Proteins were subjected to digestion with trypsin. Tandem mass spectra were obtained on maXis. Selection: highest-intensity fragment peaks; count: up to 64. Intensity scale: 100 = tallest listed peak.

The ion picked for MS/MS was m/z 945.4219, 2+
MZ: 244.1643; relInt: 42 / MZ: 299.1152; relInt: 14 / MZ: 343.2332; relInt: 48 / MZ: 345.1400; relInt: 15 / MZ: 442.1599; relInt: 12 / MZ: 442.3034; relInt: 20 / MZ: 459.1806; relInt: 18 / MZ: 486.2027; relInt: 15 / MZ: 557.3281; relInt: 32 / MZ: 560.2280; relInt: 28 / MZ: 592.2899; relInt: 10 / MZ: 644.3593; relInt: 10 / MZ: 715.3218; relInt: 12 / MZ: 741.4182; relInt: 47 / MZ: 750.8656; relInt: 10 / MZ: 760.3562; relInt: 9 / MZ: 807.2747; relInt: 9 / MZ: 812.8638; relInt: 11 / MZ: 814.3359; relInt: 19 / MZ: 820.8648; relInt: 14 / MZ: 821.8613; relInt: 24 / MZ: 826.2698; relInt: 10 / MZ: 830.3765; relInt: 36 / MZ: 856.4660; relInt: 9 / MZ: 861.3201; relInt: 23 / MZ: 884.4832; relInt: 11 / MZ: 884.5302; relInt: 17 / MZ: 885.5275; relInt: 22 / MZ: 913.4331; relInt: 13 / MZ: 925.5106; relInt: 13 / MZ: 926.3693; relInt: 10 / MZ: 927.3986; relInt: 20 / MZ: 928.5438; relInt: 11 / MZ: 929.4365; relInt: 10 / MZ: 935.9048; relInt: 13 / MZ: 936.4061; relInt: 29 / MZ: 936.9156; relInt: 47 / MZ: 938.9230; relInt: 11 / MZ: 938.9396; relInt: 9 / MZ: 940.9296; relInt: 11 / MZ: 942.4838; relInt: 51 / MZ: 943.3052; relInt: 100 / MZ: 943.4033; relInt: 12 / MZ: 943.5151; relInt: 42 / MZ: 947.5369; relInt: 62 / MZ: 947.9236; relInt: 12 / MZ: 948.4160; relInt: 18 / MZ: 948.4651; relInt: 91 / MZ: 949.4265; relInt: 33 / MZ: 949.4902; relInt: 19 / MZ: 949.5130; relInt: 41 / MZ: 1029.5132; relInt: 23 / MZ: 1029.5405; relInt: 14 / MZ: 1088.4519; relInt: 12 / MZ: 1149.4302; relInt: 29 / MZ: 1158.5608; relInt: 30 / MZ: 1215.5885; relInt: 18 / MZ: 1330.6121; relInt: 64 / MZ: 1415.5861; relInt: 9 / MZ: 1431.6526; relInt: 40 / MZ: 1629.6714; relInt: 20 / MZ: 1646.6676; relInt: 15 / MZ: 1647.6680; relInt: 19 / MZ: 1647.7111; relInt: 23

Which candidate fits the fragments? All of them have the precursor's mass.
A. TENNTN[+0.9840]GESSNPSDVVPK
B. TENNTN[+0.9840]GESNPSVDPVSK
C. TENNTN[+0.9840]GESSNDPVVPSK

Result: A, TENNTN[+0.9840]GESSNPSDVVPK. Looking at matched b and y ions, we get 19 for A, 12 for B and 13 for C.

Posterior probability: 0.99
Fragment annotation:
244.1643 y(2)+
343.2332 y(3)+
345.1400 b(3)+
442.1599 b(4)-NH3+
442.3034 y(4)+
459.1806 b(4)+
557.3281 y(5)+
560.2280 b(5)+
644.3593 y(6)+
741.4182 y(7)+
821.8613 y(16)-NH3++
830.3765 y(16)++
861.3201 b(8)+
936.4061 prec-H2O++
936.9156 prec-NH3++
942.4838 y(9)+
1029.5132 y(10)+
1149.4302 b(11)+
1158.5608 y(11)+
1215.5885 y(12)+
1330.6121 y(13)+
1431.6526 y(14)+
1629.6714 b(16)-NH3+
1646.6676 b(16)+
1647.6680 b(16)+ 13C